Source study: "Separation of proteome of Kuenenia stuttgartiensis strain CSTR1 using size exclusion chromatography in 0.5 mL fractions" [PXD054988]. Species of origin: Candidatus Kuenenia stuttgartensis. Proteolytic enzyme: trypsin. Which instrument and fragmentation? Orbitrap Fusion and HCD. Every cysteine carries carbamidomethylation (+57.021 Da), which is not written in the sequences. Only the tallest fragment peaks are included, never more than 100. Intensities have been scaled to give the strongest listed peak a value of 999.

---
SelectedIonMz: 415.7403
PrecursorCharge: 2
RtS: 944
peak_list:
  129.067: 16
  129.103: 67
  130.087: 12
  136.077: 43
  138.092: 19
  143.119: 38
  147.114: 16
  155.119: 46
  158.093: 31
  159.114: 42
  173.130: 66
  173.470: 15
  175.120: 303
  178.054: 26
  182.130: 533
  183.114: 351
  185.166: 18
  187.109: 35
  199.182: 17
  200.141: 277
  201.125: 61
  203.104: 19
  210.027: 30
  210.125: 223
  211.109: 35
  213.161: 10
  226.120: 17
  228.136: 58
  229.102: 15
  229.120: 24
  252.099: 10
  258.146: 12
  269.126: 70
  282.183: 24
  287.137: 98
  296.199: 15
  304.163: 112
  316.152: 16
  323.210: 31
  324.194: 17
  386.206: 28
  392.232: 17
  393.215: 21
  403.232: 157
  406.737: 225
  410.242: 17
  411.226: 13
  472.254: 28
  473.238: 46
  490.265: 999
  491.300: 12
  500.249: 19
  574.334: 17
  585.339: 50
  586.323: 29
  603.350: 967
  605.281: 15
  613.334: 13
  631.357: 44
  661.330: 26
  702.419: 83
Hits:
- QVISVER	secure
PTMs: none; Molecular formula: C35H63N11O12; Mass error: +0.3 ppm; Cleavages seen: 6 of 6; Source protein: Large ribosomal subunit protein bL32 (l32, Q1PYH1); Position in protein: 69-75; Stretches of unproven order: none
Annotated peaks: {"175.120": "y1 +R", "304.163": "y2 +E", "403.232": "y3 +V", "490.265": "y4 +S", "603.350": "y5 +I", "702.419": "y6 +V", "228.136": "b2 +QV", "158.093": "y1-NH3", "287.137": "y2-NH3", "386.206": "y3-NH3", "472.254": "y4-H2O", "473.238": "y4-NH3", "585.339": "y5-H2O", "586.323": "y5-NH3", "210.125": "b2-H2O", "211.109": "b2-NH3", "323.210": "b3-H2O", "324.194": "b3-NH3", "410.242": "b4-H2O", "411.226": "b4-NH3", "200.141": "a2", "406.737": "prec-H2O++", "159.114": "internal-SV-CO", "173.130": "internal-IS-CO", "183.114": "internal-IS-H2O", "185.166": "internal-VI-CO", "187.109": "internal-SV", "201.125": "internal-IS", "213.161": "internal-VI", "229.120": "internal-VE", "316.152": "internal-SVE"}